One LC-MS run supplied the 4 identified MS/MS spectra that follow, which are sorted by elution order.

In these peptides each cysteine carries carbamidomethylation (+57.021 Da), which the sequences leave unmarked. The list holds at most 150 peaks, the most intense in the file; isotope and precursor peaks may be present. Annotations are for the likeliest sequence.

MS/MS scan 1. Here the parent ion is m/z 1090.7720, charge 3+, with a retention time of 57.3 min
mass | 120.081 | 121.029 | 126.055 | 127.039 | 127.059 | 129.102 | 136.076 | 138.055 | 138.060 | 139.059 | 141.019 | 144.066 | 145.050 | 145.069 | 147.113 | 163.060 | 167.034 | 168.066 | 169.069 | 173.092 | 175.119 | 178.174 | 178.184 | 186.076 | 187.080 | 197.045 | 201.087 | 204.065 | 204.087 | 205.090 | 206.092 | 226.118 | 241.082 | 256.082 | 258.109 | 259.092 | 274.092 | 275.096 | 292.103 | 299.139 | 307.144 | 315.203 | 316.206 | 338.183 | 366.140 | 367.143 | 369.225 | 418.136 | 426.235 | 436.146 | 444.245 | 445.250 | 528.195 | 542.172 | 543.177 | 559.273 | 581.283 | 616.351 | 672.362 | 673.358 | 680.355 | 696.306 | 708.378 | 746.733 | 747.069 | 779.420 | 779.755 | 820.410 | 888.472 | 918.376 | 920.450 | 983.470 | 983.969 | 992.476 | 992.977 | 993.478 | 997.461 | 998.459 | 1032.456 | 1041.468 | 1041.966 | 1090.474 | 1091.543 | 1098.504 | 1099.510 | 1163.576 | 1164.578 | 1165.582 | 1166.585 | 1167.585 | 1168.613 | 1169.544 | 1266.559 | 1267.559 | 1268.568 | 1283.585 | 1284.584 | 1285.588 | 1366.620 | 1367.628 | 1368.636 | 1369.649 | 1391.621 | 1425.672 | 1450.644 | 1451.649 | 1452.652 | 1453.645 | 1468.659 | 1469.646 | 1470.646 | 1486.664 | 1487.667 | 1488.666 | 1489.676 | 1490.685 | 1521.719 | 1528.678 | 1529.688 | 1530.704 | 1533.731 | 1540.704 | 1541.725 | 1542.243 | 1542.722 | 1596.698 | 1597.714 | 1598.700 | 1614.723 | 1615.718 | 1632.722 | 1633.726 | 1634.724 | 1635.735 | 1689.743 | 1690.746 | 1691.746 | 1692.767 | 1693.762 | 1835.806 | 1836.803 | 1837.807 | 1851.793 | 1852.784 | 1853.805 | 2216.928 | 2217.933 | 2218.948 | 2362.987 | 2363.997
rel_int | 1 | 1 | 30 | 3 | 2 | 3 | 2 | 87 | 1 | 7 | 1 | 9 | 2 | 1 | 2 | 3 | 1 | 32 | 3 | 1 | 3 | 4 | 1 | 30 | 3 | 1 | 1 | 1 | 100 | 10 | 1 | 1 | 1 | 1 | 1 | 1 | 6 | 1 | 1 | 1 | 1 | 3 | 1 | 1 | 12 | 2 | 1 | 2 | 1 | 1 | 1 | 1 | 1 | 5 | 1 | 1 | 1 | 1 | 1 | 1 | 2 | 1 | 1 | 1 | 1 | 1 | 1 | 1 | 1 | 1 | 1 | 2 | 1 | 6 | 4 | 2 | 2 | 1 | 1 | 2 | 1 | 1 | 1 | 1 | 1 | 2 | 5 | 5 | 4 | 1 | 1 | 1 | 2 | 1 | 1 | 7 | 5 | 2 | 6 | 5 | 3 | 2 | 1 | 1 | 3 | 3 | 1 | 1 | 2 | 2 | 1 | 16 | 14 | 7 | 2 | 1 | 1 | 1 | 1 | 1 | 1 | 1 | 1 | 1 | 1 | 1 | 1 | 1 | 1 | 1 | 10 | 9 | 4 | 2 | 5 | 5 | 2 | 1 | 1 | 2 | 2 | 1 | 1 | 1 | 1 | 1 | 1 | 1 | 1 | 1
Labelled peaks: 175.119 (y1+), 581.283 (y4+), 680.355 (y5+), 997.461 (y8+), 1098.504 (y9+), 138.055 (HexNAc fragment oxonium), 144.066 (HexNAc fragment oxonium), 168.066 (HexNAc-2H2O oxonium), 186.076 (HexNAc-H2O oxonium), 204.087 (HexNAc oxonium), 274.092 (NeuAc-H2O oxonium), 292.103 (NeuAc oxonium), 366.140 (HexHexNAc oxonium), 1283.585 (Y0+), 1486.664 (Y1+), 1632.722 (Y1+Fuc+), 1689.743 (Y2+), 1835.806 (Y2+Fuc+), 1851.793 (Y3+), 173.092 (int AT), 136.076 (immonium Y), 139.059 (HexNAc fragment oxonium isotope), 145.069 (HexNAc fragment oxonium isotope), 169.069 (HexNAc-2H2O oxonium isotope), 187.080 (HexNAc-H2O oxonium isotope), 205.090 (HexNAc oxonium isotope), 206.092 (HexNAc oxonium 2nd isotope), 275.096 (NeuAc-H2O oxonium isotope), 367.143 (HexHexNAc oxonium isotope), 998.459 (y8+ isotope), 1099.510 (y9+ isotope), 1284.584 (Y0+ isotope), 1285.588 (Y0+ 2nd isotope), 1487.667 (Y1+ isotope), 1488.666 (Y1+ 2nd isotope), 1489.676 (Y1+ 3rd isotope), 1633.726 (Y1+Fuc+ isotope), 1634.724 (Y1+Fuc+ 2nd isotope), 1635.735 (Y1+Fuc+ 3rd isotope), 1690.746 (Y2+ isotope), 1691.746 (Y2+ 2nd isotope), 1836.803 (Y2+Fuc+ isotope), 1837.807 (Y2+Fuc+ 2nd isotope), 1852.784 (Y3+ isotope)
First choice: N[Glycan:HexNAc3Hex4Fuc1NeuAc2]ATGMEVGWYR with an M+1 precursor (confidence 90%)
Intensity explained: 69%

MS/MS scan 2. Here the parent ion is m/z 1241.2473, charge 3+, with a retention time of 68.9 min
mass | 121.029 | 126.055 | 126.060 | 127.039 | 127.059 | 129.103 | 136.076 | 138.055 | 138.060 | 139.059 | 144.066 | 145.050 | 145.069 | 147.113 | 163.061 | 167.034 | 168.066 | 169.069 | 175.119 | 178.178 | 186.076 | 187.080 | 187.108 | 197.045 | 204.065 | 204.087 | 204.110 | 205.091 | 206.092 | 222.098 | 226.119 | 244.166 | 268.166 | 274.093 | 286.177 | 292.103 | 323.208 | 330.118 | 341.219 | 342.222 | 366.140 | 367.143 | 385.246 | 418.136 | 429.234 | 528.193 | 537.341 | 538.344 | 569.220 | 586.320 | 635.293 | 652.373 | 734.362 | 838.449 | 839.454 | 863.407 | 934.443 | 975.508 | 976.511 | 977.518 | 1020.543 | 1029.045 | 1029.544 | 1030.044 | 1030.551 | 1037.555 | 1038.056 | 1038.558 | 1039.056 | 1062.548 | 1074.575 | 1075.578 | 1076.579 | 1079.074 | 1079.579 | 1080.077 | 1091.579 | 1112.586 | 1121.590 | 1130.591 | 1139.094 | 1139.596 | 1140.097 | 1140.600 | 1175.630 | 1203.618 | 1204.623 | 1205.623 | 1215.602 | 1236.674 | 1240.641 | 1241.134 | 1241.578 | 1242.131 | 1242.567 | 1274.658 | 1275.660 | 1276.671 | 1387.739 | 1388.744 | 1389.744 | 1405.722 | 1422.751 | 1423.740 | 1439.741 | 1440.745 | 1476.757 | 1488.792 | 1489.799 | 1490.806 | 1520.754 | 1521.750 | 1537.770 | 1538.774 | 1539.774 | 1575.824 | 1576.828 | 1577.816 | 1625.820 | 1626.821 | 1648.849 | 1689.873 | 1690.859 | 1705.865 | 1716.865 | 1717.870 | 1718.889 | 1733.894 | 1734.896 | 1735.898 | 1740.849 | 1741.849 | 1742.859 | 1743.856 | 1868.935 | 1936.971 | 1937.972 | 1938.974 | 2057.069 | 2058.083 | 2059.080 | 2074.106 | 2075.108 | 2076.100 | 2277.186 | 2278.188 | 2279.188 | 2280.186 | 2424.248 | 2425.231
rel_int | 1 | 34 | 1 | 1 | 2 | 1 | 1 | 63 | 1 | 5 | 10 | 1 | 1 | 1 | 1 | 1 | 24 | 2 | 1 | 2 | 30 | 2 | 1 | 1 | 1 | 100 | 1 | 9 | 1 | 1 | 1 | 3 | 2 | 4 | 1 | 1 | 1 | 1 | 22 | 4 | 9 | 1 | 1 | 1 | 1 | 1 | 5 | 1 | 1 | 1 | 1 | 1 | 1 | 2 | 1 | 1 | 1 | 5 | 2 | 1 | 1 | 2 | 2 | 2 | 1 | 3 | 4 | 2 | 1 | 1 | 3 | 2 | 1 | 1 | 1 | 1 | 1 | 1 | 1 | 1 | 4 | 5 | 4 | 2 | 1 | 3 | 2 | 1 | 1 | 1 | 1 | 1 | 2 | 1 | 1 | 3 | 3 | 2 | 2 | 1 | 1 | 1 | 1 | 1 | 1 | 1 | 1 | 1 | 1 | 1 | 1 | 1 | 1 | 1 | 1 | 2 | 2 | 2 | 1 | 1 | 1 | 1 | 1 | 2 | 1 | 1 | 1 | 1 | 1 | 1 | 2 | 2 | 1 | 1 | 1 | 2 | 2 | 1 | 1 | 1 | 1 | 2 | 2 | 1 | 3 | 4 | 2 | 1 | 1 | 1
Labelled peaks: 147.113 (y1+), 244.166 (y2+), 341.219 (y3+), 537.341 (y5+), 652.373 (y6+), 838.449 (y7+), 975.508 (y8+), 1074.575 (y9+), 1203.618 (y10+), 1274.658 (y11+), 1387.739 (y12+), 1488.792 (y13+), 1575.824 (y14+), 1537.770 (b14+), 1733.894 (b16+), 129.103 (y1-H2O+), 323.208 (y3-H2O+), 268.166 (b3-H2O+), 138.055 (HexNAc fragment oxonium), 144.066 (HexNAc fragment oxonium), 168.066 (HexNAc-2H2O oxonium), 186.076 (HexNAc-H2O oxonium), 204.087 (HexNAc oxonium), 366.140 (HexHexNAc oxonium), 1037.555 (Y0++), 1139.094 (Y1++), 2074.106 (Y0+), 2277.186 (Y1+), 187.108 (int SV), 286.177 (int SVV), 139.059 (HexNAc fragment oxonium isotope), 145.069 (HexNAc fragment oxonium isotope), 169.069 (HexNAc-2H2O oxonium isotope), 187.080 (HexNAc-H2O oxonium isotope), 205.091 (HexNAc oxonium isotope), 206.092 (HexNAc oxonium 2nd isotope), 342.222 (y3+ isotope), 367.143 (HexHexNAc oxonium isotope), 538.344 (y5+ isotope), 839.454 (y7+ isotope), 976.511 (y8+ isotope), 977.518 (y8+ 2nd isotope), 1038.056 (Y0++ isotope), 1038.558 (Y0++ 2nd isotope), 1039.056 (Y0++ 3rd isotope), 1075.578 (y9+ isotope), 1076.579 (y9+ 2nd isotope), 1139.596 (Y1++ isotope), 1140.097 (Y1++ 2nd isotope), 1140.600 (Y1++ 3rd isotope), 1204.623 (y10+ isotope), 1205.623 (y10+ 2nd isotope), 1275.660 (y11+ isotope), 1276.671 (y11+ 2nd isotope), 1388.744 (y12+ isotope), 1389.744 (y12+ 2nd isotope), 1489.799 (y13+ isotope), 1490.806 (y13+ 2nd isotope), 1538.774 (b14+ isotope), 1539.774 (b14+ 2nd isotope), 1576.828 (y14+ isotope), 1734.896 (b16+ isotope), 1735.898 (b16+ 2nd isotope), 2075.108 (Y0+ isotope), 2076.100 (Y0+ 2nd isotope), 2278.188 (Y1+ isotope), 2279.188 (Y1+ 2nd isotope), 2280.186 (Y1+ 3rd isotope)
First choice: VSVVNSTLAEVHWDPVPPK, glycosylated (about 1648 Da of glycan, composition uncertain) (confidence 90%)

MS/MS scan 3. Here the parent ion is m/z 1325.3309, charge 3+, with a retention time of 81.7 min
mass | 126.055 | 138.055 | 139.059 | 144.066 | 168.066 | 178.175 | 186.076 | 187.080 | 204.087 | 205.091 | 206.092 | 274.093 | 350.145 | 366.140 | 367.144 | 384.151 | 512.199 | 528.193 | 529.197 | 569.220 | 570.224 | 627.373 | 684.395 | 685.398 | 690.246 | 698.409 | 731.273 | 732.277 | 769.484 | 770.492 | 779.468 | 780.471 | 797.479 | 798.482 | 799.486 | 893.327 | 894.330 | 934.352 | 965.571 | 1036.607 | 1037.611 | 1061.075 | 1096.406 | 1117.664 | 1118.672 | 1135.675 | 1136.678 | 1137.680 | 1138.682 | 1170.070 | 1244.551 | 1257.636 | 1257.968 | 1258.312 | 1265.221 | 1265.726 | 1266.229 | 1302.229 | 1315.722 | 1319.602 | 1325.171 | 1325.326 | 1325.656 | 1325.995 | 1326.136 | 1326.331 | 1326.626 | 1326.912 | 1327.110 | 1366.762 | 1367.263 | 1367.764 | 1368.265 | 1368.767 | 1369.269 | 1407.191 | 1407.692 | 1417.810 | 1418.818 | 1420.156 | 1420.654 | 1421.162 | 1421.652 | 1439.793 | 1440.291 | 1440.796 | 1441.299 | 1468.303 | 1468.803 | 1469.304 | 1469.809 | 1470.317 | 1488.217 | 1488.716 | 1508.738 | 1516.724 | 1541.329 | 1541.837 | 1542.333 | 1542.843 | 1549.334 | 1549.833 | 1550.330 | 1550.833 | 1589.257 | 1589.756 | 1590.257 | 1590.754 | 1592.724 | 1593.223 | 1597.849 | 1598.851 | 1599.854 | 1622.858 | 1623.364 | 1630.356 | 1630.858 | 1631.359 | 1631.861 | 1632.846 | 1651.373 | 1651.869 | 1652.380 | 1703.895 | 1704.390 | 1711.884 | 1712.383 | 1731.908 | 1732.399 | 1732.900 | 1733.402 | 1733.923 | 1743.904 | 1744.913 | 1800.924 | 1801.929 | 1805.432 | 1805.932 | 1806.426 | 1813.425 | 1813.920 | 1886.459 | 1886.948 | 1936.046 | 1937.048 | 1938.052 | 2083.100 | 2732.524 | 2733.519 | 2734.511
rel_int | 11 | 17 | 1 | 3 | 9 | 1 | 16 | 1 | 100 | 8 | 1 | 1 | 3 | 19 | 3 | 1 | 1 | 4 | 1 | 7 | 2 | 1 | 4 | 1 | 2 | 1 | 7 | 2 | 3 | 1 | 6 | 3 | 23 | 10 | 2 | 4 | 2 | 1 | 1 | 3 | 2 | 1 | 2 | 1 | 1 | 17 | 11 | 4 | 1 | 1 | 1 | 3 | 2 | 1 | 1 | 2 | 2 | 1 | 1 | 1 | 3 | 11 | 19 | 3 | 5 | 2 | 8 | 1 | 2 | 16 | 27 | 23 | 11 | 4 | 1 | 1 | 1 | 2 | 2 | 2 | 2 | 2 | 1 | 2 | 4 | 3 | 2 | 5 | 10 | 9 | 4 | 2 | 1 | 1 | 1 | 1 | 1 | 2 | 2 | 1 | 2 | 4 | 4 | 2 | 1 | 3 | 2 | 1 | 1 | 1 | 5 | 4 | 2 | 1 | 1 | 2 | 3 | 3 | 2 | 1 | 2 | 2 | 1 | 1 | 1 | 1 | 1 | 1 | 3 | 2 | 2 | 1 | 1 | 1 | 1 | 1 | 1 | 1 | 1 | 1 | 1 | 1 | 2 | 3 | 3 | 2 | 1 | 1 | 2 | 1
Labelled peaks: 627.373 (b6+), 684.395 (b7+), 797.479 (b8+), 965.571 (b10+), 1036.607 (b11+), 1135.675 (b12+), 1417.810 (b15+), 779.468 (b8-H2O+), 1117.664 (b12-H2O+), 769.484 (a8+), 138.055 (HexNAc fragment oxonium), 144.066 (HexNAc fragment oxonium), 168.066 (HexNAc-2H2O oxonium), 186.076 (HexNAc-H2O oxonium), 204.087 (HexNAc oxonium), 366.140 (HexHexNAc oxonium), 528.193 (Hex2HexNAc oxonium), 1265.221 (Y0++), 1366.762 (Y1++), 1439.793 (Y1+Fuc++), 1468.303 (Y2++), 1549.334 (Y3++), 1630.356 (Y4++), 1325.326 (precursor+++), 139.059 (HexNAc fragment oxonium isotope), 187.080 (HexNAc-H2O oxonium isotope), 205.091 (HexNAc oxonium isotope), 206.092 (HexNAc oxonium 2nd isotope), 367.144 (HexHexNAc oxonium isotope), 529.197 (Hex2HexNAc oxonium isotope), 685.398 (b7+ isotope), 770.492 (a8+ isotope), 780.471 (b8-H2O+ isotope), 798.482 (b8+ isotope), 799.486 (b8+ 2nd isotope), 1037.611 (b11+ isotope), 1118.672 (b12-H2O+ isotope), 1136.678 (b12+ isotope), 1137.680 (b12+ 2nd isotope), 1138.682 (b12+ 3rd isotope), 1265.726 (Y0++ isotope), 1266.229 (Y0++ 2nd isotope), 1325.656 (precursor+++ isotope), 1325.995 (precursor+++ 2nd isotope), 1326.331 (precursor+++ 3rd isotope), 1367.263 (Y1++ isotope), 1367.764 (Y1++ 2nd isotope), 1368.265 (Y1++ 3rd isotope), 1418.818 (b15+ isotope), 1440.291 (Y1+Fuc++ isotope), 1440.796 (Y1+Fuc++ 2nd isotope), 1441.299 (Y1+Fuc++ 3rd isotope), 1468.803 (Y2++ isotope), 1469.304 (Y2++ 2nd isotope), 1469.809 (Y2++ 3rd isotope), 1549.833 (Y3++ isotope), 1550.330 (Y3++ 2nd isotope), 1550.833 (Y3++ 3rd isotope), 1630.858 (Y4++ isotope), 1631.359 (Y4++ 2nd isotope), 1631.861 (Y4++ 3rd isotope)
First choice: ALVTLEGIPAAVPGQPAELQLN[Glycan:HexNAc4Hex3Fuc1]VTK (confidence 90%)
Intensity explained: 73%
From protein: Intercellular adhesion molecule 5 (Icam5, Q60625)

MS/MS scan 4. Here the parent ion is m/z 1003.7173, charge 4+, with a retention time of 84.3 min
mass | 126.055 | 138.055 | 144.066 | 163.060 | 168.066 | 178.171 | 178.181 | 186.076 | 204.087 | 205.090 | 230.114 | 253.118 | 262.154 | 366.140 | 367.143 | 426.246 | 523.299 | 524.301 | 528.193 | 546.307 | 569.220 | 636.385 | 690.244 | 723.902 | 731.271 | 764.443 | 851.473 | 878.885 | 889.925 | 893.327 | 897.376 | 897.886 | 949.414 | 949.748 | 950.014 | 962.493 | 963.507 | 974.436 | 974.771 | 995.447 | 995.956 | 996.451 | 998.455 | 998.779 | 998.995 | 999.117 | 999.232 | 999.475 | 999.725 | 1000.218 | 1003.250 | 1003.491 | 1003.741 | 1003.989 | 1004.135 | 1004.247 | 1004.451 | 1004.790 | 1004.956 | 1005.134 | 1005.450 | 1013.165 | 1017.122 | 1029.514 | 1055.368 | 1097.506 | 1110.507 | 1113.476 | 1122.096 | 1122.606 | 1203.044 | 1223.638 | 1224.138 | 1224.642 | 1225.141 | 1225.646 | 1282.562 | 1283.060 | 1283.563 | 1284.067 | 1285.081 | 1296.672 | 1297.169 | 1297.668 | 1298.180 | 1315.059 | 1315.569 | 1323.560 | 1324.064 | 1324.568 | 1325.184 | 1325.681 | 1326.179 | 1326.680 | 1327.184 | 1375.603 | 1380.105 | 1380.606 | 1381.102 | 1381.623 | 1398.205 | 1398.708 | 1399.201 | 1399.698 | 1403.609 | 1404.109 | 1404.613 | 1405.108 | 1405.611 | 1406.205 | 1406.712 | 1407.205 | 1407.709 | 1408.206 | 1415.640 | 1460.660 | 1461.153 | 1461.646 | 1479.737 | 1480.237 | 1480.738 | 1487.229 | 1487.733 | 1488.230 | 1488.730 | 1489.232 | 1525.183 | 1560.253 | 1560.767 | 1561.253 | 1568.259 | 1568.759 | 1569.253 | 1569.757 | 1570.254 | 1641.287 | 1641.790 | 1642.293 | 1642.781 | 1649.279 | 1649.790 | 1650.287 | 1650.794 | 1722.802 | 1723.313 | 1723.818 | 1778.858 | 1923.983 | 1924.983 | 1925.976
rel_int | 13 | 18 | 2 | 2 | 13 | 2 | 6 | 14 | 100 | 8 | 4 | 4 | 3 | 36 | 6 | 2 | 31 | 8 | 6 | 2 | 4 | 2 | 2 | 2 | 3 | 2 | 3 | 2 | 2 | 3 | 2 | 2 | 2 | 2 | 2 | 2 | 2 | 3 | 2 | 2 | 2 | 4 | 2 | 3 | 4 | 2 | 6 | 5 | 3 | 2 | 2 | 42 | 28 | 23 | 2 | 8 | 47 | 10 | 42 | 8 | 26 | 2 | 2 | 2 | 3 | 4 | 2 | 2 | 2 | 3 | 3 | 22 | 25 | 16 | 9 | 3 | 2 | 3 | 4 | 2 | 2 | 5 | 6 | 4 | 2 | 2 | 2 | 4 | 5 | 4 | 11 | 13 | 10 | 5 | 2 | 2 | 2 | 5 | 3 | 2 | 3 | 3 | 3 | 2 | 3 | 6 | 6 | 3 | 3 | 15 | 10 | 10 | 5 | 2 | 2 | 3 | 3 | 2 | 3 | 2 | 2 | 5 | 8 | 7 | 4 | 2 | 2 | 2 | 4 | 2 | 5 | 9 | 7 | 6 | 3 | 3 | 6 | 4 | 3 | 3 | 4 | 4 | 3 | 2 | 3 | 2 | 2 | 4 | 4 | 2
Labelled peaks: 426.246 (y4+), 523.299 (y5+), 262.154 (y5++), 636.385 (y6+), 764.443 (y8+), 851.473 (y9+), 1479.737 (b14+), 138.055 (HexNAc fragment oxonium), 144.066 (HexNAc fragment oxonium), 168.066 (HexNAc-2H2O oxonium), 186.076 (HexNAc-H2O oxonium), 204.087 (HexNAc oxonium), 366.140 (HexHexNAc oxonium), 528.193 (Hex2HexNAc oxonium), 1122.096 (Y0++), 1223.638 (Y1++), 1296.672 (Y1+Fuc++), 1325.184 (Y2++), 1398.205 (Y2+Fuc++), 1406.205 (Y3++), 1487.229 (Y4++), 1568.259 (Y5++), 205.090 (HexNAc oxonium isotope), 367.143 (HexHexNAc oxonium isotope), 524.301 (y5+ isotope), 1122.606 (Y0++ isotope), 1224.138 (Y1++ isotope), 1224.642 (Y1++ 2nd isotope), 1225.141 (Y1++ 3rd isotope), 1297.169 (Y1+Fuc++ isotope), 1297.668 (Y1+Fuc++ 2nd isotope), 1298.180 (Y1+Fuc++ 3rd isotope), 1325.681 (Y2++ isotope), 1326.179 (Y2++ 2nd isotope), 1326.680 (Y2++ 3rd isotope), 1398.708 (Y2+Fuc++ isotope), 1399.201 (Y2+Fuc++ 2nd isotope), 1399.698 (Y2+Fuc++ 3rd isotope), 1406.712 (Y3++ isotope), 1407.205 (Y3++ 2nd isotope), 1407.709 (Y3++ 3rd isotope), 1480.738 (b14+ isotope), 1487.733 (Y4++ isotope), 1488.230 (Y4++ 2nd isotope), 1488.730 (Y4++ 3rd isotope), 1568.759 (Y5++ isotope), 1569.253 (Y5++ 2nd isotope), 1569.757 (Y5++ 3rd isotope)
First choice: IGPGEPLELLCN[Glycan:HexNAc4Hex5Fuc1]VSGALPPPGR (confidence 90%)
Intensity explained: 49%
From protein: Immunoglobulin superfamily member 8 (Igsf8, Q8R366)

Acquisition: The sample: organism: Mus musculus; material: brain; treatment: untreated; extract: MAX glycopeptide enrichment. Enzyme: trypsin. For these measurements the instrument was Orbitrap Fusion Lumos and fragmentation was done by HCD.